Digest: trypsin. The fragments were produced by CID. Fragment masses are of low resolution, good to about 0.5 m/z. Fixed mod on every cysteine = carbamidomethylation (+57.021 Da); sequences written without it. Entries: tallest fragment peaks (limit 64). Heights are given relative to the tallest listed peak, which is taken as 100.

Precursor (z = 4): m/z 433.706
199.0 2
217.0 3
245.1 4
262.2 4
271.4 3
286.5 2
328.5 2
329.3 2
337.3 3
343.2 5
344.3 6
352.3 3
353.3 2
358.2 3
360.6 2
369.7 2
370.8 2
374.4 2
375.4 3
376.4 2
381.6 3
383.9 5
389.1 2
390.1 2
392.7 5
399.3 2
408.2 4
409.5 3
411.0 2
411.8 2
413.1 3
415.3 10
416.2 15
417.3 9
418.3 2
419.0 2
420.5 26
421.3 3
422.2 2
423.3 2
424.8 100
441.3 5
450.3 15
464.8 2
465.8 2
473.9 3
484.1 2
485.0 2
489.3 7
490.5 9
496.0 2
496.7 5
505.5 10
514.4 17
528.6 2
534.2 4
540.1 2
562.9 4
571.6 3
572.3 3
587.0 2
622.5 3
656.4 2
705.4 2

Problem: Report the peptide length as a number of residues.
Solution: Number of residues: 15.

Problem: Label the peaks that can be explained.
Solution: y8 2+ at 450.3 | y9 2+ +Q at 514.4 | y11 3+ +TD at 415.3 | b2 +IM at 245.1 | b3 +I at 358.2 | b4 +M at 489.3 | y9-H2O 2+ at 505.5

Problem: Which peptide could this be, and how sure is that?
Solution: {"IMIMTDQDQDGSHIK": "99%"}

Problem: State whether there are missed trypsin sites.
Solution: Count: 0.

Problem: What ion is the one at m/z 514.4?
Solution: m/z 514.4 is due to y9 2+, that is, the last 9 residues (QDQDGSHIK), charge 2+.

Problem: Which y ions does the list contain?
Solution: y8, y9 and y11.